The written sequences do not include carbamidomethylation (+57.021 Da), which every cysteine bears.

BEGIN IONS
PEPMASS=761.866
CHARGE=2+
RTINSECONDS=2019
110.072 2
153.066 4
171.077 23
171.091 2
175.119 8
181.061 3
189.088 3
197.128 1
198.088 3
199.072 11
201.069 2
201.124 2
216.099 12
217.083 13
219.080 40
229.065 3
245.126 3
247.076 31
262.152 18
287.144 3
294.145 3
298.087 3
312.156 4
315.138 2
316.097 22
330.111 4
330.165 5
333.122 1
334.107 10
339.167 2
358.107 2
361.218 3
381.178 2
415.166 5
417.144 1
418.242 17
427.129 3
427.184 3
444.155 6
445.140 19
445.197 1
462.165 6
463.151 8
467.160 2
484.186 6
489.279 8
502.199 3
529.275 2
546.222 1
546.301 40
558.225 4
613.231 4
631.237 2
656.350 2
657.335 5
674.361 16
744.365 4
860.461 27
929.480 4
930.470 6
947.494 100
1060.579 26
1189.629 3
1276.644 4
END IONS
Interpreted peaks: {"175.119": "y1+", "262.152": "y2+", "361.218": "y3+", "418.242": "y4+", "489.279": "y5+", "546.301": "y6+", "674.361": "y7+", "860.461": "y9+", "947.494": "y10+", "1060.579": "y11+", "1189.629": "y12+", "1276.644": "y13+", "247.076": "b2+", "334.107": "b3+", "463.151": "b4+", "245.126": "y2-NH3+", "529.275": "y6-NH3+", "656.350": "y7-H2O+", "657.335": "y7-NH3+", "744.365": "y8-NH3+", "929.480": "y10-H2O+", "930.470": "y10-NH3+", "229.065": "b2-H2O+", "316.097": "b3-H2O+", "445.140": "b4-H2O+", "558.225": "b5-H2O+", "219.080": "a2+", "189.088": "internal-SQ(deam)-CO", "198.088": "internal-SQ-H2O", "199.072": "internal-SQ(deam)-H2O", "201.124": "internal-IS", "216.099": "internal-SQ", "217.083": "internal-SQ(deam)", "312.156": "internal-SQ(deam)I-H2O", "330.165": "internal-SQ(deam)I"}
Sequence: DMSQ(deam)ISVSQGAGVSR
Est. probability: 0.99
Chemical formula: C60H103N19O25S; Intensity explained: 83%; From protein: Nuclear factor of activated T-cells, cytoplasmic 3 (NFATC3, Q12968); Residues whose order the peaks leave open: D1-M2, V7-S8

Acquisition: The origin of the sample is Homo sapiens. Digestion was done with trypsin. The data were collected using HCD fragmentation.